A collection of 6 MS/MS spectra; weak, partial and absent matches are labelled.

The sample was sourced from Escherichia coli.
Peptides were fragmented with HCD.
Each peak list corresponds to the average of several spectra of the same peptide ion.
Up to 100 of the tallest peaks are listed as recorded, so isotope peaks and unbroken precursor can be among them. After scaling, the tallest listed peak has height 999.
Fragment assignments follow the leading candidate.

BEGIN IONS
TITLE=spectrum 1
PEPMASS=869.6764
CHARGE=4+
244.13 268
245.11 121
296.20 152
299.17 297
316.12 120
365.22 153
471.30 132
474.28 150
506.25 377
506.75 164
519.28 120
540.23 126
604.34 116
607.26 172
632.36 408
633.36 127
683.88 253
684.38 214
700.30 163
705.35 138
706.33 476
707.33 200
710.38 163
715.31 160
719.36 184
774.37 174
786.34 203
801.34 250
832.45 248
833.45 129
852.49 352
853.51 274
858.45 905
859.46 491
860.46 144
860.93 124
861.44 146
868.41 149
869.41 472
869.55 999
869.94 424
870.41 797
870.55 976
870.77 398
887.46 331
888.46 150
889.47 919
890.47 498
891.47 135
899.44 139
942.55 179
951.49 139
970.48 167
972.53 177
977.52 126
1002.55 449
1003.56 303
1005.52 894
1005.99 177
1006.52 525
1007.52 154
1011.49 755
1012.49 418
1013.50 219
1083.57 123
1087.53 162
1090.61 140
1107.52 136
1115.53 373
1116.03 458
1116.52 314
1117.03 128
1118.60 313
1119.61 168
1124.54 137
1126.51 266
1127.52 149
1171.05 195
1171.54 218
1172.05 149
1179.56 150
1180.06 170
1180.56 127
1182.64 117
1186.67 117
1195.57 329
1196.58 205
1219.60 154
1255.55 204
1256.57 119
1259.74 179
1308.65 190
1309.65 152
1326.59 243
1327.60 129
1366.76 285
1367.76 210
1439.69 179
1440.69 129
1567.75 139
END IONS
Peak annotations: y4 at 519.28, y6 at 705.35, y9 at 1124.54, y10 at 1195.57, y11 at 1308.65, y12 at 1439.69, y13 at 1567.75, y19++ at 1115.53, y20++ at 1179.56, b5 at 632.36, b7 at 858.45, b8 at 1005.52, b9 at 1118.60, y9-NH3 at 1107.52, y20-NH3++ at 1171.05, a8 at 977.52, a9 at 1090.61, internal LQG at 299.17, b5 isotope at 633.36, b7 isotope at 859.46, b7 2nd isotope at 860.46, b8 isotope at 1006.52, b8 2nd isotope at 1007.52, y19++ isotope at 1116.03, y19++ 2nd isotope at 1116.52, y19++ 3rd isotope at 1117.03, b9 isotope at 1119.61, y20-NH3++ isotope at 1171.54, y20-NH3++ 2nd isotope at 1172.05, y20++ isotope at 1180.06, y20++ 2nd isotope at 1180.56, y10 isotope at 1196.58, y11 isotope at 1309.65, y12 isotope at 1440.69
Leading candidate: RQVFTPEFLQGYAEEIQMLAQQYADDKEK (confident)

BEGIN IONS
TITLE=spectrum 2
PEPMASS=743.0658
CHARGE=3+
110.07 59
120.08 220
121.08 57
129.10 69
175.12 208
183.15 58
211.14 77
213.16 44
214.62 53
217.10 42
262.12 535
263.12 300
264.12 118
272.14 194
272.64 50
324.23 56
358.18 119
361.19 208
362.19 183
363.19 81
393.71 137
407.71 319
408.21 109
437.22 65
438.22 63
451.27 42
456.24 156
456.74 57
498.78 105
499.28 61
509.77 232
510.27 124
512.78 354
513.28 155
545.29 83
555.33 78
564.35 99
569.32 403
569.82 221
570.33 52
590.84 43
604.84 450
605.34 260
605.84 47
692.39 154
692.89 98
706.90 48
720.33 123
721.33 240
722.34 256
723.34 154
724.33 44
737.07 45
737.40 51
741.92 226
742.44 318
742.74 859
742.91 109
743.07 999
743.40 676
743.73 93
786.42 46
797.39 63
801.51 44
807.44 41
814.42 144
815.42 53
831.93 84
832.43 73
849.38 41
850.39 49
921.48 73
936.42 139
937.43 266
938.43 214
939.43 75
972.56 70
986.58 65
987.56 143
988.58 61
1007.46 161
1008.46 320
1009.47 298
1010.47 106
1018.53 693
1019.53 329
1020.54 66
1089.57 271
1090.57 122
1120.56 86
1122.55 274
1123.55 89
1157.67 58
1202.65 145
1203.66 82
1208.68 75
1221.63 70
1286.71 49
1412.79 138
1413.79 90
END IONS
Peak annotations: y1 at 175.12, y3 at 451.27, y4 at 564.35, y6 at 807.44, b3++ at 214.62, b4++ at 272.14, b6++ at 358.18, b7 at 814.42, b7++ at 407.71, b8++ at 456.24, b9++ at 512.78, b10++ at 569.32, b11 at 1208.68, b11++ at 604.84, b7-NH3 at 797.39, b18-NH3++ at 1018.53, a7 at 786.42, p+++ at 743.07, internal PLL at 324.23, b4++ isotope at 272.64, b7++ isotope at 408.21, b8++ isotope at 456.74, b9++ isotope at 513.28, b10++ isotope at 569.82, b10++ 2nd isotope at 570.33, b11++ isotope at 605.34, b11++ 2nd isotope at 605.84, p+++ isotope at 743.40, p+++ 2nd isotope at 743.73, b7 isotope at 815.42
Leading candidate: RRDDTAVPLLAPN[Deamidated]QDIYLR (confident)

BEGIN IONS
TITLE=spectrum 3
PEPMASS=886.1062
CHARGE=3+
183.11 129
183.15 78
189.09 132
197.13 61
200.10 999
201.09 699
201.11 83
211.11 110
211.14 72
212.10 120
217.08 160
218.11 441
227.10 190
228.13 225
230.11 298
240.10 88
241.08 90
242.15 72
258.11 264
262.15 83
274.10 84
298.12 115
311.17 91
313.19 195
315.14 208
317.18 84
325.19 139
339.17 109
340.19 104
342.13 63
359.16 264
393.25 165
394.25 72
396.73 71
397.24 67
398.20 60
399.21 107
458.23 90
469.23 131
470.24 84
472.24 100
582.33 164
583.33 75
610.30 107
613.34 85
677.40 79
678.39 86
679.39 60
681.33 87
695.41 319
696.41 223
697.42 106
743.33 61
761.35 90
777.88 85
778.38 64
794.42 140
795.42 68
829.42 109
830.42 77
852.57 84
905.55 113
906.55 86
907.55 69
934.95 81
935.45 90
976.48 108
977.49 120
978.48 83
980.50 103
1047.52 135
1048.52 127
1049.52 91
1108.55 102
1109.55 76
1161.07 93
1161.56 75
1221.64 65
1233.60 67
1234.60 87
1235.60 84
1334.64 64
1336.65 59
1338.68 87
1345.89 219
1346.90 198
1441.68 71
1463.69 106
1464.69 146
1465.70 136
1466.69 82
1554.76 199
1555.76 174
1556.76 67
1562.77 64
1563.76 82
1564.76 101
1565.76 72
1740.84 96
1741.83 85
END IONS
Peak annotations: y2 at 218.11, y3 at 317.18, b2 at 217.08, b3 at 274.10, b8 at 761.35, b14 at 1441.68, b15 at 1554.76, b15++ at 777.88, b16 at 1740.84, b17++ at 934.95, y2-H2O at 200.10, y2-NH3 at 201.09, b8-H2O at 743.33, a2 at 189.09, internal GPG at 212.10, internal TQE at 359.16, internal TQEV at 458.23, internal LTQE at 472.24, internal PHFLD at 610.30, internal PHFLDA at 681.33, y2-H2O isotope at 201.11, b15++ isotope at 778.38, b17++ isotope at 935.45, b15 isotope at 1555.76, b15 2nd isotope at 1556.76, b16 isotope at 1741.83
Leading candidate: SEGPGSFVPHFLDALWQLTQEVQA (probable)

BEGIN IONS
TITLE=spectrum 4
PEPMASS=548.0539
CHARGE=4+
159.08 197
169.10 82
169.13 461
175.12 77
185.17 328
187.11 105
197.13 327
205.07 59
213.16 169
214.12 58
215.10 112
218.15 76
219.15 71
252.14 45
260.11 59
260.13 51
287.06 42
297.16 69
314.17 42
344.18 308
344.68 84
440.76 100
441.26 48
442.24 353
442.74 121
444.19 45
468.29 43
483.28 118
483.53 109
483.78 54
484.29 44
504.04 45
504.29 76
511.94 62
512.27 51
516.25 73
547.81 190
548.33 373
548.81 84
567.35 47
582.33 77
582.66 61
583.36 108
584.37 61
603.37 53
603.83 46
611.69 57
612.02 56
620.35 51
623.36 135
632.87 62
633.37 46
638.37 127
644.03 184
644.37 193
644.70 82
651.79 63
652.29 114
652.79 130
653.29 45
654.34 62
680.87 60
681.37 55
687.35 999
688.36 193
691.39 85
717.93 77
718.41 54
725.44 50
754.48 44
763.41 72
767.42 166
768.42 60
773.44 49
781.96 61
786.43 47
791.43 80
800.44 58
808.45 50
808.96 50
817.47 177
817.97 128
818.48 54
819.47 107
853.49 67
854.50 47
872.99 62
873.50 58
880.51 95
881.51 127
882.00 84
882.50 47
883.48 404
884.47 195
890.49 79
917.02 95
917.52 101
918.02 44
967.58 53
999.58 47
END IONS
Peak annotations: y2 at 218.15, y4 at 468.29, y8 at 999.58, y10++ at 632.87, y12++ at 717.93, y13++ at 781.96, y14++ at 817.47, y15++ at 881.51, y16++ at 917.02, y16+++ at 611.69, y17+++ at 644.03, y17++++ at 483.28, b2 at 159.08, b3 at 260.13, y13-NH3++ at 773.44, y15-NH3++ at 872.99, y17++++ isotope at 483.53, y17++++ 2nd isotope at 483.78, y16+++ isotope at 612.02, y10++ isotope at 633.37, y17+++ isotope at 644.37, y17+++ 2nd isotope at 644.70, y14++ isotope at 817.97, y14++ 2nd isotope at 818.48, y15-NH3++ isotope at 873.50, y15++ isotope at 882.00, y15++ 2nd isotope at 882.50, y16++ isotope at 917.52, y16++ 2nd isotope at 918.02
Leading candidate: SATPAQAQAVHKFIRDHIAK (confident)

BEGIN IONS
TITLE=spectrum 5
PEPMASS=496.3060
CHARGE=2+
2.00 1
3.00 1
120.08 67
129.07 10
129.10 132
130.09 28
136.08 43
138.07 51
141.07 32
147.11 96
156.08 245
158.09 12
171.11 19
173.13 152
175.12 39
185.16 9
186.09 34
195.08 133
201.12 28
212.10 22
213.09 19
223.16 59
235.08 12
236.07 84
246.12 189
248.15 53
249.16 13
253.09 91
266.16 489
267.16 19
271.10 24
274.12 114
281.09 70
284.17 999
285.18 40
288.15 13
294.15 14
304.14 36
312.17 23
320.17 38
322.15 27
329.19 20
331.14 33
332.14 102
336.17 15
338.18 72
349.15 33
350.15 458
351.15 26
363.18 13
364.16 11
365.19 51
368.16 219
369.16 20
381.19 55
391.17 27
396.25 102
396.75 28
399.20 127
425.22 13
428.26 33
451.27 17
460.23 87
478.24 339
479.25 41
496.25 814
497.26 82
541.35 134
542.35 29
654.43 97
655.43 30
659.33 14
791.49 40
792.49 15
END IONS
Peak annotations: y1 at 175.12, y3 at 329.19, y4 at 428.26, y5 at 541.35, y6 at 654.43, y7 at 791.49, y7++ at 396.25, b2 at 201.12, b3 at 338.18, b4 at 451.27, y1-NH3 at 158.09, y3-NH3 at 312.17, b3-H2O at 320.17, a2 at 173.13, y7++ isotope at 396.75, y5 isotope at 542.35, y6 isotope at 655.43, y7 isotope at 792.49
Leading candidate: SIHIIVGPR (probable)

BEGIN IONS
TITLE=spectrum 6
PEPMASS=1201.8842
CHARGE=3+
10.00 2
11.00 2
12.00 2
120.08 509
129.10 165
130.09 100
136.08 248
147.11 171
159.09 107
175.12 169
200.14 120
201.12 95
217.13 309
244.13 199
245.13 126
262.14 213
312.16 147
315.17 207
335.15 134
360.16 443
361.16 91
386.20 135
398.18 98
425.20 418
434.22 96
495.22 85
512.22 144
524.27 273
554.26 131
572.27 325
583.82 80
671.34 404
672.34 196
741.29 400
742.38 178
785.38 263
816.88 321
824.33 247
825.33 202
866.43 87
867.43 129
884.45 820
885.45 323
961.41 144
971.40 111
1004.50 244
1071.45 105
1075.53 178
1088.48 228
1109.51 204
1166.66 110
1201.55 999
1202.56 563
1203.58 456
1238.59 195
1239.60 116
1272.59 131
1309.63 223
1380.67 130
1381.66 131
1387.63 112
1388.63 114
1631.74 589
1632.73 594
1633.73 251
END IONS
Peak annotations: y1 at 147.11, y2 at 262.14, y3 at 425.20, y4 at 524.27, y6 at 742.38, y10 at 1272.59, y11 at 1387.63, y13 at 1631.74, b3 at 244.13, b4 at 315.17, b5 at 386.20, b7 at 572.27, b8 at 671.34, b9 at 785.38, b10 at 884.45, y1-H2O at 129.10, y1-NH3 at 130.09, b7-H2O at 554.26, b10-NH3 at 867.43, internal PF-CO at 217.13, internal PF at 245.13, internal PFD at 360.16, internal PGGW at 398.18, internal PGGWN at 512.22, immonium F at 120.08, immonium Y at 136.08, immonium W at 159.09, internal PFD isotope at 361.16, b8 isotope at 672.34, b10 isotope at 885.45, y11 isotope at 1388.63, y13 isotope at 1632.73, y13 2nd isotope at 1633.73
Leading candidate: SGVAADAVNVPGGWNN[Deamidated]DTFVPFDYGYFAFVYDK (possible); or SGVAADAVNVPGGWN[Deamidated]NDTFVPFDYGYFAFVYDK (possible)